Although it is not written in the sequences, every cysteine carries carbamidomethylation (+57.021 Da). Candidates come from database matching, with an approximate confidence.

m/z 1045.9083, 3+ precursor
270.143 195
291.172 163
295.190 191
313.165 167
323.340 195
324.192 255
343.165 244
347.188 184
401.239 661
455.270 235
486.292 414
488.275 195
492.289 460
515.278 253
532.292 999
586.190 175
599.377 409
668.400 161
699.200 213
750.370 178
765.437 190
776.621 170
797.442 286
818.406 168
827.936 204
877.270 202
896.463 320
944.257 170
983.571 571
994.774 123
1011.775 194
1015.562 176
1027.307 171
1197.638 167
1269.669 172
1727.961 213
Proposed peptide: AISTILESISSLPHLYGQIEPQLLPIM(ox)R
Confidence in the match: 0.60
Neutral mass: 3134.703 Da
Fragment annotation: 401.239 -> ISSL internal | 486.292 -> b5 | 492.289 -> y8++ | 532.292 -> y4 | 599.377 -> b6 | 797.442 -> b8-H2O | 983.571 -> y8 | 1015.562 -> b10

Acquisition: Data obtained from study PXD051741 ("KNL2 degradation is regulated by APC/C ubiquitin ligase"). Taxonomy: Arabidopsis thaliana. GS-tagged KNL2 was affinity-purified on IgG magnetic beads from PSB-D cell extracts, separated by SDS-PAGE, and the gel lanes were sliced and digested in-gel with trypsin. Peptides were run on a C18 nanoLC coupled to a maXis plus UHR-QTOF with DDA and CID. Digest: trypsin. Data acquired on maXis.